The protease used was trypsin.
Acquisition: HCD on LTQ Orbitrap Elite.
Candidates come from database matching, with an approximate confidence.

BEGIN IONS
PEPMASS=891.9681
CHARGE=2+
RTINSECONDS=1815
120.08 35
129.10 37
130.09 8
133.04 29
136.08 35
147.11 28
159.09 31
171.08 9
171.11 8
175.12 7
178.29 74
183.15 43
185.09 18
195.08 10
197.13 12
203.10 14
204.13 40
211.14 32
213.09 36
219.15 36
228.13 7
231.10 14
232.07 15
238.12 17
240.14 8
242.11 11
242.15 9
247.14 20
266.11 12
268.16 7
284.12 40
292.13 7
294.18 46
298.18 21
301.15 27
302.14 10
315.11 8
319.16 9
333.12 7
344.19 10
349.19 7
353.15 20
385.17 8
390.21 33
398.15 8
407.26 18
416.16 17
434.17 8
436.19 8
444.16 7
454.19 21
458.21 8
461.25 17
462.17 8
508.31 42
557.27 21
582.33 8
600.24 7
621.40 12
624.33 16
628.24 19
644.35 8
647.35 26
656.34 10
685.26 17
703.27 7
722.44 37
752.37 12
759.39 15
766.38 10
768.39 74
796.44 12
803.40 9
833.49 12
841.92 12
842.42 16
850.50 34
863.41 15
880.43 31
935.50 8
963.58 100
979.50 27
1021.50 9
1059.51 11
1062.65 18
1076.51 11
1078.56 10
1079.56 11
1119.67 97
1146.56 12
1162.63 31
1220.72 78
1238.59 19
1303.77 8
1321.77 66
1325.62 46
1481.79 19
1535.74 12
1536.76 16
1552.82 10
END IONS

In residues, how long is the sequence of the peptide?
16 amino acid residues.

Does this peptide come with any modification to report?
Yes, record carbamidomethylation on C4.

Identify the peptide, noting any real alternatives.
ETAC[Carbamidomethyl]TTGVLQTLTLFK
Conf.: 99%

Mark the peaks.
120.08  imm. F
129.10  y1-H2O
130.09  y1-NH3
133.04  imm. C(cam)
147.11  y1
203.10  a2
213.09  b2-H2O
231.10  b2
284.12  b3-H2O
294.18  y2
302.14  b3
333.12  internal TAC[Carbamidomethyl]
407.26  y3
434.17  a4
444.16  b4-H2O
462.17  b4
508.31  y4
621.40  y5
703.27  b7-H2O
722.44  y6
850.50  y7
963.58  y8
1062.65  y9
1119.67  y10
1220.72  y11
1303.77  y12-H2O
1321.77  y12
1481.79  y13
1552.82  y14
Further peaks fit a co-eluting peptide: VFPLSC[Carbamidomethyl]VVQQYAWGK/2 at m/z 891.46, with y2 204.13, b2 247.14, b3 344.19, y3 390.21, y4 461.25, y6 752.37, y7 880.43, y8 979.50, y9 1078.56, y10 1238.59, y11 1325.62